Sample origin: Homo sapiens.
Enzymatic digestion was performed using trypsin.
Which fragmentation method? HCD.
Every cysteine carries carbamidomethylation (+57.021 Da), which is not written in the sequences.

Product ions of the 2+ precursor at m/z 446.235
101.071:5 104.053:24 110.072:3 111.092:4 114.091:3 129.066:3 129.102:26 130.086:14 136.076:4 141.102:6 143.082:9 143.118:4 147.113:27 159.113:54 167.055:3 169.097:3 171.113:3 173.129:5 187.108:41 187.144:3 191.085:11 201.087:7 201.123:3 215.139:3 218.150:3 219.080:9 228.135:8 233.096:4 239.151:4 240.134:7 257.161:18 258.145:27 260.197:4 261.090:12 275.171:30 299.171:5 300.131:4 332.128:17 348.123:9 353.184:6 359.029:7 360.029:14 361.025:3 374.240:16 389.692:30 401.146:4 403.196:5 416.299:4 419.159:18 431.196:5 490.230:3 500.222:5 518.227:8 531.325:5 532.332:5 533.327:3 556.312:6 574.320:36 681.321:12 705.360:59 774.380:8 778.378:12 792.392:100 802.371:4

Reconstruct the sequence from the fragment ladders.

Precursor: m/z 446.235; charge: 2+; neutral mass: 890.455 Da.

Start at 19.018 (water plus a proton) and follow the y series from the C-terminus:
y1 147.113: +128.095 = K
y2 275.171: +128.058 = Q
y3 374.240: +99.069 = V
y5 574.320: +200.080 = a gap that could be A + E
y6 705.360: +131.040 = M
y7 792.392: +87.032 = S
From the end of the y ladder to the whole peptide (MH+): 99.07 = V

b series, read from the N-terminus, beginning at a proton (1.007):
b2 187.108: +186.101 = a gap that could be S + V
b ion 518.227: +331.119 = a gap, left open
MH+ minus water minus the last b ion: 355.23 = a gap, left open

Partial sequence: VSM<gap 200.080>VQK.

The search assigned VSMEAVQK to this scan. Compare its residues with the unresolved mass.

200.080 = EA (calculated 200.080)
Its calculated mass is 890.453 Da, and the precursor gives 890.455.

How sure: 99%
Labelled peaks:
101.071,imm(Q)
104.053,imm(M)
129.102,y1-H2O
130.086,y1-NH3
143.118,AV-CO internal
147.113,y1
159.113,a2
169.097,b2-H2O
171.113,AV internal
187.108,b2
191.085,SM-CO internal
201.087,EA internal
219.080,SM internal
228.135,VQ internal
233.096,ME-CO internal
257.161,y2-H2O
258.145,y2-NH3
261.090,ME internal
275.171,y2
299.171,AVQ internal
332.128,MEA internal
348.123,SME internal
353.184,y6++
374.240,y3
419.159,SMEA internal
431.196,MEAV internal
490.230,a5
500.222,b5-H2O
518.227,b5
556.312,y5-H2O
574.320,y5
705.360,y6
774.380,y7-H2O
792.392,y7